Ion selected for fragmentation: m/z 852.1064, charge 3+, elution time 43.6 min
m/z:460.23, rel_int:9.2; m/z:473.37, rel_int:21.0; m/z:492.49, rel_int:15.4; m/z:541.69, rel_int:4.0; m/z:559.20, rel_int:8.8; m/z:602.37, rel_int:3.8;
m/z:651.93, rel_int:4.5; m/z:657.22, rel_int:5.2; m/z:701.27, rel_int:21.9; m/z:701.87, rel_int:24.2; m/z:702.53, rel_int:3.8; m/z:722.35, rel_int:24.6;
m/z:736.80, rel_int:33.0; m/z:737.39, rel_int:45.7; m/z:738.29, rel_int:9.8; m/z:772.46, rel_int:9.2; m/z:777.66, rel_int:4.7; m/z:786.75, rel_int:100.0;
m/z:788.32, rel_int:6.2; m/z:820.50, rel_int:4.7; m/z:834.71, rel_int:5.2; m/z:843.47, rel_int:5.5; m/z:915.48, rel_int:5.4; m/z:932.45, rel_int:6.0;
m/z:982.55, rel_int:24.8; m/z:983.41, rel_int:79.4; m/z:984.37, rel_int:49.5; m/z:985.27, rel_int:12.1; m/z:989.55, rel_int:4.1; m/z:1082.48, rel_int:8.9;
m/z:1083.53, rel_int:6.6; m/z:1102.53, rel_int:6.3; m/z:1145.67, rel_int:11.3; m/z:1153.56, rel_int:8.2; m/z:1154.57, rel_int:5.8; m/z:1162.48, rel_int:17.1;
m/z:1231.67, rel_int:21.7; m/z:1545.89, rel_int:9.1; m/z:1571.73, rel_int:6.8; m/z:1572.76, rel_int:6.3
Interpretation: (+229.16)-SLDELQDGSQVAVPNDPTNLGR (0.90)
Modified residues: a TMT 6/10/11-plex tag on the N-terminus | Monoisotopic mass: 2553.2874 Da | Mass error: +3.9 ppm | Intensity explained: 59% | Bond coverage: 8 of 21 | Protein match: D-methionine-binding lipoprotein MetQ (metQ, Q8X8V9) | Location: 123-144 | Species: Escherichia coli
What each peak is: 492.49 -> y9^2+ | 541.69 -> y10^2+ | 651.93 -> b10^2+ | 657.22 -> y6 | 701.27 -> b11^2+ | 736.80 -> b12^2+ | 772.46 -> y7 | 786.75 -> b13^2+ | 820.50 -> y16^2+ | 915.48 -> b6 | 983.41 -> y9 | 984.37 -> y9 iso1 | 1082.48 -> y10 | 1083.53 -> y10 iso1 | 1153.56 -> y11 | 1154.57 -> y11 iso1 | 1162.48 -> b20^2+ | 1571.73 -> b13 | 1572.76 -> b13 iso1

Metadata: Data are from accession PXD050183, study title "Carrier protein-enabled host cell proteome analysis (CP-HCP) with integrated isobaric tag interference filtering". Sample source (organism): Escherichia coli. Digestion of the proteins employed trypsin. Spectra were acquired by CID fragmentation; the instrument was Orbitrap Fusion. Fragment masses are of low resolution, good to about 0.5 m/z.